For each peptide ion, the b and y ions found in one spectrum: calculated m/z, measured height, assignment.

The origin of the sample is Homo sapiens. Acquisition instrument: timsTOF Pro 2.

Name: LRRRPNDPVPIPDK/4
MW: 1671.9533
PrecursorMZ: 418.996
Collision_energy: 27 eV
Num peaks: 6
359.193 60 y(3)
454.762 14 b(7)++
472.277 48 y(4)
503.289 100 b(8)++
552.823 10 b(9)++
569.329 53 y(5)

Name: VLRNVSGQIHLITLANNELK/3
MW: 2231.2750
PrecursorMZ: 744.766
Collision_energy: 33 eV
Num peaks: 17
260.197 74 y(2)
389.239 76 y(3)
484.288 65 b(9)++
552.817 84 b(10)++
609.359 61 b(11)++
633.364 63 y(11)++
665.901 100 b(12)++
688.362 13 y(6)
716.425 79 b(13)++
772.967 61 b(14)++
854.484 37 b(8)
902.494 80 y(8)
967.568 59 b(9)
987.050 59 b(18)++
1015.578 76 y(9)
1043.592 37 b(19)++
1128.662 54 y(10)

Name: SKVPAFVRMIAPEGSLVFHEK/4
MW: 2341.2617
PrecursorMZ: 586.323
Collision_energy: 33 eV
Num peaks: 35
216.134 38 b(2)
315.203 70 b(3)
330.179 64 y(5)++
412.255 16 b(4)
413.214 79 y(3)
430.237 32 y(7)++
458.748 40 y(8)++
483.293 20 b(5)
508.789 34 b(9)++
560.283 100 y(4)
565.331 44 b(10)++
571.796 66 y(10)++
600.850 56 b(11)++
607.314 36 y(11)++
630.361 19 b(6)
649.376 40 b(12)++
659.351 63 y(5)
713.897 35 b(13)++
742.408 30 b(14)++
772.435 16 y(6)
785.924 96 b(15)++
807.427 34 y(14)++
856.961 25 y(15)++
859.467 30 y(7)
916.489 22 y(8)
930.495 96 y(16)++
966.014 26 y(17)++
1014.540 22 y(18)++
1016.571 15 b(9)
1045.531 3 y(9)
1129.655 15 b(10)
1142.584 54 y(10)
1200.692 19 b(11)
1213.621 22 y(11)
1426.787 25 b(13)

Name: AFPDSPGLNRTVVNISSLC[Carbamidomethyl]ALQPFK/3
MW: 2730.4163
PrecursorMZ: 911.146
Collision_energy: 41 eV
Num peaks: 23
294.181 52 y(2)
391.234 66 y(3)
518.225 36 b(5)
628.325 8 b(12)++
632.342 69 y(11)++
677.859 67 b(13)++
689.363 80 y(12)++
703.414 76 y(6)
788.432 100 y(14)++
791.423 56 b(15)++
838.956 30 y(15)++
863.444 55 y(7)
976.528 46 y(8)
1030.570 32 y(18)++
1055.527 31 b(10)
1059.080 91 y(19)++
1063.560 59 y(9)
1107.607 73 y(20)++
1150.593 24 y(10)
1151.123 62 y(21)++
1219.628 54 b(23)++
1257.163 62 y(23)++
1330.697 50 y(24)++